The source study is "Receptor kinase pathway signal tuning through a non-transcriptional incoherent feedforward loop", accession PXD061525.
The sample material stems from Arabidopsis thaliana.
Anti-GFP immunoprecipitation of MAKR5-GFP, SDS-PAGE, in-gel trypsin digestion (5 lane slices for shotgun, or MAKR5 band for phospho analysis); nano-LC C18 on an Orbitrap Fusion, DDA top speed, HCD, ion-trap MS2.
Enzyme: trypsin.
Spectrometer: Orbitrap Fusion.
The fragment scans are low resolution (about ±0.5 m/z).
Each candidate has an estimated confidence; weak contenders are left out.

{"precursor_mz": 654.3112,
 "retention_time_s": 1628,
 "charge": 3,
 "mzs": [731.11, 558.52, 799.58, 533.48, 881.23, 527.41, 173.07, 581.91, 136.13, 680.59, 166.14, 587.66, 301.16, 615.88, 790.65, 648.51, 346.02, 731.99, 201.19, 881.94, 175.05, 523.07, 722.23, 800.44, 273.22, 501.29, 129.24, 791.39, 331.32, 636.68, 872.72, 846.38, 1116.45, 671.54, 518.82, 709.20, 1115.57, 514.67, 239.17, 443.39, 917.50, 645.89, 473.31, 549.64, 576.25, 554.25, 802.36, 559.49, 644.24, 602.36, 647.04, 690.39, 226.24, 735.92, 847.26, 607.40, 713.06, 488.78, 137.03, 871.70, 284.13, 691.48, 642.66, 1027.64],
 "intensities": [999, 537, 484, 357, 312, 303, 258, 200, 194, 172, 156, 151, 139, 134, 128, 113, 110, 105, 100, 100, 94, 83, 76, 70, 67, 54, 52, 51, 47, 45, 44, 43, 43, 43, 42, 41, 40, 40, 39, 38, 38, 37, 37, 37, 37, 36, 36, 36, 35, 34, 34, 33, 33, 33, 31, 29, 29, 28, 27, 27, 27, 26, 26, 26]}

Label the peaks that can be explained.
175.05 y1 +R
331.32 y2 +R
166.14 y2(2+)
690.39 y5 +MVE
523.07 y8(2+) +PQE
1115.57 y9 +A
558.52 y9(2+)
615.88 y10(2+) +D
680.59 y11(2+) +E
799.58 y13(2+) +HT
533.48 y13(3+)
881.23 y14(2+) +Y
587.66 y14(3+)
201.19 b2 +SL
501.29 b4 +YH
602.36 b5 +T
846.38 b7 +ED
917.50 b8 +A
802.36 y6-NH3
527.41 y13-H2O(3+)
173.07 a2
346.02 b3-H2O or y5(2+)
731.11 y12(2+) or b6
790.65 y13-H2O(2+) or y13-NH3(2+)
648.51 p-H2O(3+)
136.13 imm Y
847.26 b7 iso1

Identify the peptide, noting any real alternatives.
SLYHTEDAPQEMVERR
Probability correct: 0.99

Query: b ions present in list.
b2, b4, b5, b7 and b8.

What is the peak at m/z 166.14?
The ion y2(2+) accounts for m/z 166.14: the last 2 residues (RR), charge 2+.